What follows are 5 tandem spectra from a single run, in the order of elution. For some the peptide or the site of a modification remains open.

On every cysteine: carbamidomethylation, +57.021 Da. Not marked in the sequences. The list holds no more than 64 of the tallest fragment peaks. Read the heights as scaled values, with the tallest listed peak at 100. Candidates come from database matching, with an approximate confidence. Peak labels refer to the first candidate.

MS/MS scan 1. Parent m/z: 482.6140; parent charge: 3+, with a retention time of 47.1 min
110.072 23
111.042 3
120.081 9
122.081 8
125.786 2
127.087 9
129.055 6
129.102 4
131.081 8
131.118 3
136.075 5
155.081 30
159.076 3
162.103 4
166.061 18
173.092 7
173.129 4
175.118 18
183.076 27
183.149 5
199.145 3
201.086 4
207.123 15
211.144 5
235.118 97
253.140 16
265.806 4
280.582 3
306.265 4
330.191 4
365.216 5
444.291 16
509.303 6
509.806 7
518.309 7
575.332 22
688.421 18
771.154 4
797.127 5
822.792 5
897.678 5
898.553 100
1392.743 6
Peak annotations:
898.553: y8
235.118: internal PH
183.076: b2-18
110.072: immonium H
575.332: y5
175.118: y1
688.421: y6
444.291: y4
207.123: internal PH-28
173.092: a2
518.309: y9^2
183.149: internal IP-28
211.144: internal IP
201.086: b2
Possible identities:
  (+42.01)-SAIPHPLIMGVIR (almost certain, 99%)
Calculated monoisotopic mass: 1444.8224 Da
Error: -1.6 ppm
Backbone bonds with an ion: 7 of 12
Taxon: Homo sapiens

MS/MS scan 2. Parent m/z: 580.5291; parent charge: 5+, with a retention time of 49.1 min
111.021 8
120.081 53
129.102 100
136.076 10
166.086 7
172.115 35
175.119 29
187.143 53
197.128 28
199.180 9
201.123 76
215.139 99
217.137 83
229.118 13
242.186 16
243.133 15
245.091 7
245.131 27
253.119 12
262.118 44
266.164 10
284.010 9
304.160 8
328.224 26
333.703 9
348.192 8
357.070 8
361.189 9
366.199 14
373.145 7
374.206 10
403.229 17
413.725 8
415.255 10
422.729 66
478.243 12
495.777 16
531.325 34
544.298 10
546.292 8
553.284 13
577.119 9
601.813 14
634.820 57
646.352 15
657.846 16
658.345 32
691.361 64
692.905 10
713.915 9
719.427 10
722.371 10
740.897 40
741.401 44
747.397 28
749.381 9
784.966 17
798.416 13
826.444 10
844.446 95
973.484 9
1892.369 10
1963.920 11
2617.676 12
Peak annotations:
844.446: y7
217.137: a2
422.729: y7^2
531.325: y4
175.119: y1
747.397: y6
245.131: b2
403.229: y3
657.846: y11^2
646.352: y5
478.243: y8-18^2
722.371: y12^2
374.206: y6^2
826.444: y7-18
266.164: y4^2
973.484: y8
577.119: parent-17^5
413.725: y7-18^2
304.160: y2
Possible identities:
  MLIKVKTLTGKEIEIDIEPTDKVER (highly likely, 90%)
Calculated monoisotopic mass: 2897.6147 Da
Error: -1.9 ppm
Backbone bonds with an ion: 11 of 24
Taxon: Homo sapiens

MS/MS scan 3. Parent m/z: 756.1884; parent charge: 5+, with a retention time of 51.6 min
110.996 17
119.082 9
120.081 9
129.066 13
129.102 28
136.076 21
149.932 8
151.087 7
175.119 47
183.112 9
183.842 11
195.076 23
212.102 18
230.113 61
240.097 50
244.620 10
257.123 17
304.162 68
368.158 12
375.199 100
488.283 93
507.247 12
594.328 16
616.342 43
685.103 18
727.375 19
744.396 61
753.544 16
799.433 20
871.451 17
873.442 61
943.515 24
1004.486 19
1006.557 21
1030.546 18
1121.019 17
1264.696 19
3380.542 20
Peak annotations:
375.199: y3
488.283: y4
304.162: y2
744.396: y6
230.113: b2
873.442: y7
175.119: y1
616.342: y5
799.433: b14^2
727.375: y6-17
1004.486: y8
212.102: b2-18
257.123: internal QQ
Possible identities:
  TQQQVEAEVTNIKKTLKATASSSAQEMEQQLAER isolated at M+1 (highly likely, 90%)
Calculated monoisotopic mass: 3774.9058 Da
Backbone bonds with an ion: 10 of 33
Taxon: Homo sapiens

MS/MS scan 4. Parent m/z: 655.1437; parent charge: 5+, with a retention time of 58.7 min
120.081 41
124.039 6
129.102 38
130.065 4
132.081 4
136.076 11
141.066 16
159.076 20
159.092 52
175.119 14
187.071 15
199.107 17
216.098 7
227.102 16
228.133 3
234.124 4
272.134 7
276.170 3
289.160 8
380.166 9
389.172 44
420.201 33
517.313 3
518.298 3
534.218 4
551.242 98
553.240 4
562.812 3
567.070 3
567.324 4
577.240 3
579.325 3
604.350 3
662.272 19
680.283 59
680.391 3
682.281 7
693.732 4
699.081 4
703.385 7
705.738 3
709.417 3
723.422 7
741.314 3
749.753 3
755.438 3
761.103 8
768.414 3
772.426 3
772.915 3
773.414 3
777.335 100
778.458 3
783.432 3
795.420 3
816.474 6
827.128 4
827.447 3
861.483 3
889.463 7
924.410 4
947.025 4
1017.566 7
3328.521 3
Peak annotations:
777.335: y6
551.242: y4
680.283: y5
159.092: immonium W
389.172: y6^2
120.081: immonium F
420.201: y3
159.076: a2
662.272: y5-18
199.107: internal PE-28
227.102: internal PE
187.071: b2
175.119: y1
380.166: y6-18^2
289.160: y2
272.134: y2-17
889.463: b8
216.098: internal TN
924.410: y7
534.218: y4-17
276.170: internal FK
783.432: b20^3
228.133: internal IN
577.240: b5
Possible identities:
  GEWGFKALKQMIKINFKLTNFPEMMNR (highly likely, 90%)
Calculated monoisotopic mass: 3270.6868 Da
Error: -1.4 ppm
Backbone bonds with an ion: 10 of 26
Taxon: Homo sapiens

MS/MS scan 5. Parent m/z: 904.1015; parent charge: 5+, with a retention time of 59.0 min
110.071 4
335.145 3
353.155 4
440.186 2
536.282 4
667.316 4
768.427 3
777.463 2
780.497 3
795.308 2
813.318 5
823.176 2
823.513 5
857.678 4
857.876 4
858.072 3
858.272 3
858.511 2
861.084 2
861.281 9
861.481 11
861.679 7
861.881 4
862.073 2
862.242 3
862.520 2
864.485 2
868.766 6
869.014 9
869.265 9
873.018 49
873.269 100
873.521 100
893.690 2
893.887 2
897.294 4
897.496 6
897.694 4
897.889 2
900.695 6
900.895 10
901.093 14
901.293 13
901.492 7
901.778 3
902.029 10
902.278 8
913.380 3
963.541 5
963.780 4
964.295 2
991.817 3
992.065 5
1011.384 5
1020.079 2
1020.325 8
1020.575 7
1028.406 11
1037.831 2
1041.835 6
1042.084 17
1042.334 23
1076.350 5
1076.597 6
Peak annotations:
873.521: y7-17
901.093: parent-17^5+2i
901.293: parent-17^5+3i
1028.406: b9
900.895: parent-17^5+i
900.695: parent-17^5
823.513: y20^3+i
1011.384: b9-17
353.155: b3
110.071: immonium H
536.282: y4
667.316: b6
335.145: b3-18
913.380: b8
823.176: y20^3
777.463: y6
440.186: b4
Possible identities:
  TNHSNIMDDPFIREHIEELLRNIRTQVLIKLIKPYTR (about even, 60%)

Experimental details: The sample material stems from Homo sapiens. The peptides come from proteins digested with trypsin. Method used for fragmentation: HCD.